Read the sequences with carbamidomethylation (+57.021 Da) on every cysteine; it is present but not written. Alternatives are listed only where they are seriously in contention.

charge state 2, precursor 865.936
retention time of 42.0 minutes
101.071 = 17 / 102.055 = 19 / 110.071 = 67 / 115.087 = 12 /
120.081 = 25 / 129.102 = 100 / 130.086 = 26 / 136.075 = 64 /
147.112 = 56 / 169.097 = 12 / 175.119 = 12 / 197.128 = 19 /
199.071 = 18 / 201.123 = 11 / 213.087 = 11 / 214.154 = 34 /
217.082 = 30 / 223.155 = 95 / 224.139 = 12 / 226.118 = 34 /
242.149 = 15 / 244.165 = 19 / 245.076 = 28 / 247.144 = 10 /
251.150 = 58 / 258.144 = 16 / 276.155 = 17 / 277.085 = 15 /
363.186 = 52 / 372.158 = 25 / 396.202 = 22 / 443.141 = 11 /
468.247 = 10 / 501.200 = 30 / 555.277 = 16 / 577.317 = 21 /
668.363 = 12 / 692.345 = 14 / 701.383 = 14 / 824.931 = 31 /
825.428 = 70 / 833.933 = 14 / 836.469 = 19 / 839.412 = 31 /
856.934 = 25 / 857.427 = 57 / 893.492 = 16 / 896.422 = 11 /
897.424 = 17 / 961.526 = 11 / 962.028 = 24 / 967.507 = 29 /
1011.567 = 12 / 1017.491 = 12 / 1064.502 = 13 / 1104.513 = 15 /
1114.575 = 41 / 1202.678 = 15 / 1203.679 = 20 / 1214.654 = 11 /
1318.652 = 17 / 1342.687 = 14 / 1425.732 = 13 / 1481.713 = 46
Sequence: QLM(+15.99)EVFKFDTISEK - 99%
Chemical formula: C78H123N17O25S
Explained intensity: 41%
Marked peaks: y(1)-18 = 129.102 | precursor-17^2 = 857.427 | y(1) = 147.112 | y(3) = 363.186 | y(9) = 1114.575 | a(2) = 214.154 | y(7) = 839.412 | b(4)-17 = 501.200 | y(8) = 967.507 | y(1)-17 = 130.086 | b(3)-17 = 372.158 | F immonium = 120.081 | precursor-18^2 = 856.934 | y(5) = 577.317 | E immonium = 102.055 | a(1) = 101.071 | y(2) = 276.155 | y(2)-18 = 258.144 | b(2) = 242.149 | y(11) = 1342.687 | precursor-64^2 = 833.933 | y(6) = 692.345 | b(2)-18 = 224.139

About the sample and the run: Species in the dataset: Homo sapiens and Mycobacterium tuberculosis H37Rv. Sample conditions: material: exhaled breath condensate; extract: total protein, trypsin digest. Proteins were digested with trypsin. These spectra were measured on Q Exactive HF-X.